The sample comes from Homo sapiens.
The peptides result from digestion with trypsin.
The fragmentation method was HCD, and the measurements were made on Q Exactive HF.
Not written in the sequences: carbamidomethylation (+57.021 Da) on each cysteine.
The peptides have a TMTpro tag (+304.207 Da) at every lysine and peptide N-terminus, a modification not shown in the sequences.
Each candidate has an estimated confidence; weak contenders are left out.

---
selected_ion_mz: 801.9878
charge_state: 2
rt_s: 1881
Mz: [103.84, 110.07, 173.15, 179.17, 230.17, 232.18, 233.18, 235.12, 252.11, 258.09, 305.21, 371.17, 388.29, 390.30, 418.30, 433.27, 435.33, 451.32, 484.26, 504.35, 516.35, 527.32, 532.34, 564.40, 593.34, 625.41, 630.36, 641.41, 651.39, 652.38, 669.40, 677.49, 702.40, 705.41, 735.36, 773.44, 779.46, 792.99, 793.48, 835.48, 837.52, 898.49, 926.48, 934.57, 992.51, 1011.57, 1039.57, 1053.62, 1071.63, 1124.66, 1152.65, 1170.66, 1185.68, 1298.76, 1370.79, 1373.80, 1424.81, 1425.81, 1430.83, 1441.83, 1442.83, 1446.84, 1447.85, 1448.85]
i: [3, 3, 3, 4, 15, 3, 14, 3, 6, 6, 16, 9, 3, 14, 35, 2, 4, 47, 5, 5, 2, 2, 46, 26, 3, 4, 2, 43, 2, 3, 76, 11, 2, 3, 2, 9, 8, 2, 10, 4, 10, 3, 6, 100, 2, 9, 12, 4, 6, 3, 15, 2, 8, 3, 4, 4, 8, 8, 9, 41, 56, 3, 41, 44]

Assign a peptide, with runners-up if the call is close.
LNHPCIIK
Probability correct: 0.99

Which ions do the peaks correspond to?
y1 = 451.32, y2 = 564.40, y3 = 677.49, y4 = 837.52, y5 = 934.57, y6 = 1071.63, y7 = 1185.68, y7++ = 593.34, b1 = 418.30, b2 = 532.34, b3 = 669.40, b5 = 926.48, b6 = 1039.57, b7 = 1152.65, b3-H2O = 651.39, b3-NH3 = 652.38, a1 = 390.30, a2 = 504.35, a3 = 641.41, a5 = 898.49, a6 = 1011.57, a7 = 1124.66, p-H2O++ = 792.99, p-NH3++ = 793.48, int(HP) = 235.12, int(NH) = 252.11, int(PC) = 258.09, int(PCI) = 371.17, int(PCII) = 484.26, immonium H = 110.07, intact tag = 305.21

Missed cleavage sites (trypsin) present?
There are none.

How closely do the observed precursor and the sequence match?
Error +2.4 ppm vs. calculated m/z 801.9859.

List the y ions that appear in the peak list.
y1, y2, y3, y4, y5, y6 and y7.

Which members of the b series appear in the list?
b1, b2, b3, b5, b6 and b7.